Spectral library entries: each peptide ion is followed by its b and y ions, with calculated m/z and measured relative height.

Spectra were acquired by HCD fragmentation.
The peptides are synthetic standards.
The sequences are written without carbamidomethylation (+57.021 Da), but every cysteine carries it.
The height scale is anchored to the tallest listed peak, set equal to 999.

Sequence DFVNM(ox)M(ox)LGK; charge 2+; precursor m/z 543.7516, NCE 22
147.113 60 y1
204.134 270 y2
263.103 999 b2
317.218 60 y3
362.171 260 b3
363.170 70 y6^2
412.704 589 y7^2
464.254 70 y4
476.214 30 b4
486.238 120 y8^2
611.289 130 y5
623.249 30 b5
725.332 819 y6
770.285 20 b6
824.400 529 y7
883.369 60 b7
940.390 20 b8

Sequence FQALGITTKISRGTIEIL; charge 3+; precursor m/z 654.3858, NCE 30
132.102 599 y1
245.186 380 y2
276.134 999 b2
347.171 470 b3
460.255 90 b4
517.277 50 b5
630.361 90 b6
666.398 80 y12^2
722.940 30 y13^2
737.922 50 b14^2
751.451 220 y14^2
794.464 40 b15^2
807.993 250 y15^2
843.512 969 y16^2
858.986 639 b16^2
888.515 100 y8
907.541 110 y17^2
915.528 130 b17^2
1001.599 120 y9
1129.694 60 y10
1230.742 70 y11
1331.789 80 y12

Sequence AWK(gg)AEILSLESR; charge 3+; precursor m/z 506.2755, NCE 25
175.119 30 y1
252.642 30 y4^2
258.124 70 b2
262.151 90 y2
296.158 60 y5^2
350.674 20 b5^2
352.701 70 y6^2
391.194 240 y3
407.216 60 b6^2
409.243 20 y7^2
500.262 130 b3
504.278 240 y4
507.274 30 b8^2
571.299 20 b4
591.310 999 y5
630.351 120 y10^2
700.341 180 b5
704.394 280 y6
723.391 20 y11^2
813.425 460 b6
817.478 40 y7
926.509 40 b7
1013.541 40 b8

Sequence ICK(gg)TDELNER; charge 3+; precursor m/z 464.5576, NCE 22
175.119 40 y1
209.606 20 y3^2
266.148 90 y4^2
274.122 180 b2
304.162 90 y2
309.157 40 b4^2
330.669 30 y5^2
366.671 170 b5^2
388.183 30 y6^2
418.204 859 y3
431.192 180 b6^2
438.707 30 y7^2
487.734 140 b7^2
516.260 40 b3
531.289 559 y4
544.756 20 b8^2
559.775 579 y8^2
617.308 40 b4
639.791 999 y9^2
660.331 290 y5
732.334 70 b5
775.358 150 y6
861.377 190 b6
876.406 60 y7
974.461 10 b7

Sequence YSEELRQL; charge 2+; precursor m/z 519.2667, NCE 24
132.102 40 y1
251.103 460 b2
260.160 40 y2
380.145 60 b3
389.690 10 b6^2
394.219 40 y6^2
416.262 230 y3
437.735 50 y7^2
453.719 130 b7^2
509.188 110 b4
529.346 300 y4
622.272 30 b5
658.388 390 y5
778.373 110 b6
787.431 999 y6
874.463 739 y7
906.432 60 b7

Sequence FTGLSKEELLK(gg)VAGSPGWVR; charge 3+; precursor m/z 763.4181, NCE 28
175.119 30 y1
249.123 90 b2
274.187 20 y2
306.145 40 b3
419.229 30 b4
506.261 10 b5
517.288 70 y4
559.808 30 b10^2
585.823 120 y10^2
614.341 200 y5
634.356 20 b6
642.365 50 y11^2
680.877 130 b11^2
698.907 10 y12^2
701.373 100 y6
730.411 100 b12^2
758.394 529 y7
763.398 999 b7
765.930 70 b13^2
794.441 20 b14^2
829.432 729 y8
837.957 20 b15^2
891.997 30 y15^2
892.441 80 b8
928.500 420 y9
935.513 60 y16^2
1005.525 120 b9
1020.565 120 y18^2
1071.089 20 y19^2
1118.609 270 b10
1170.638 60 y10
1283.722 20 y11
1360.747 30 b11

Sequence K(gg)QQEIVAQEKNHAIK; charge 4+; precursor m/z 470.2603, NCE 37
147.113 589 y1
186.106 70 b2^2
234.650 20 y4^2
250.135 30 b3^2
260.197 350 y2
314.656 40 b4^2
323.182 20 y8^3
331.234 220 y3
346.861 20 y9^3
355.719 40 y6^2
371.204 410 b2
379.884 20 y10^3
420.240 60 y7^2
468.293 210 y4
484.270 140 y8^2
499.262 420 b3
519.788 999 y9^2
520.280 490 b8^2
569.322 559 y10^2
582.336 250 y5
625.864 150 y11^2
628.305 500 b4
710.431 250 y6
741.389 120 b5
839.473 340 y7
840.457 140 b6
967.532 100 y8
1038.569 250 y9
1039.553 130 b8
1137.637 50 y10
1250.722 10 y11

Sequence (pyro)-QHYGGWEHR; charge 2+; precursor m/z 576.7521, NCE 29
175.119 340 y1
249.098 999 b2
312.178 350 y2
412.162 300 b3
441.220 200 y3
452.707 110 y7^2
469.183 140 b4
526.204 70 b5
627.300 110 y4
684.321 200 y5
712.284 100 b6
741.343 859 y6
841.326 120 b7
904.406 639 y7

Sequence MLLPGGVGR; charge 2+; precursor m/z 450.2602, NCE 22
245.132 589 b2
271.656 260 y6^2
328.198 250 y7^2
358.216 240 b3
445.252 30 y5
542.305 999 y6
655.389 190 y7
768.473 30 y8